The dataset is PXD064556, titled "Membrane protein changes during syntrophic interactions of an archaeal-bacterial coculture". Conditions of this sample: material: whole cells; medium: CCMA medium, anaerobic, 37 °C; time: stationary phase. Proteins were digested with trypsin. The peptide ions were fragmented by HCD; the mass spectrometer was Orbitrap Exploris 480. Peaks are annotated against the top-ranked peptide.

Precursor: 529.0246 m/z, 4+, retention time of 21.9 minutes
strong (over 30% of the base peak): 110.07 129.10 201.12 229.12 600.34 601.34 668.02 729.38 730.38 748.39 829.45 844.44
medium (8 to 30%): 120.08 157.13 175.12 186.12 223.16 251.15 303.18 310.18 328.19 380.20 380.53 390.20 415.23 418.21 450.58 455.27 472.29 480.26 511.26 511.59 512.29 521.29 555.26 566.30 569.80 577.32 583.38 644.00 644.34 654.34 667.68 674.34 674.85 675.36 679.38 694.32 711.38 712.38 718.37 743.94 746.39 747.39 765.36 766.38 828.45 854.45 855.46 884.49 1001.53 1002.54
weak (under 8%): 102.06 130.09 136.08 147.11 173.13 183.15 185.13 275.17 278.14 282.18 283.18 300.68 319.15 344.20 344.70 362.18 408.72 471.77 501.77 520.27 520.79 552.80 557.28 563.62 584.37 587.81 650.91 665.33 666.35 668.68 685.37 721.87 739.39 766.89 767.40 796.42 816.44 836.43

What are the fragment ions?
m/z 175.12: y1
m/z 303.18: y3
m/z 418.21: y4
m/z 555.26: y5
m/z 278.14: y5++
m/z 654.34: y6
m/z 767.40: y7
m/z 854.45: y8
m/z 1001.53: y9
m/z 569.80: y10++
m/z 674.85: y12++
m/z 251.15: b2
m/z 380.20: b3
m/z 319.15: b5++
m/z 694.32: b6
m/z 765.36: b7
m/z 730.38: b13++
m/z 520.27: b14+++
m/z 836.43: y8-H2O
m/z 666.35: y12-NH3++
m/z 362.18: b3-H2O
m/z 721.87: b13-NH3++
m/z 223.16: a2
m/z 282.18: int APL
m/z 102.06: immonium E
m/z 110.07: immonium H
m/z 120.08: immonium F
m/z 1002.54: y9 M+1

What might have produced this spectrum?
#1 HLEEQGAPLHFSIVHDAGR (0.99)

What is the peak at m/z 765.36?
It is b7 at m/z 765.36: the first 7 residues (HLEEQGA), charge 1+.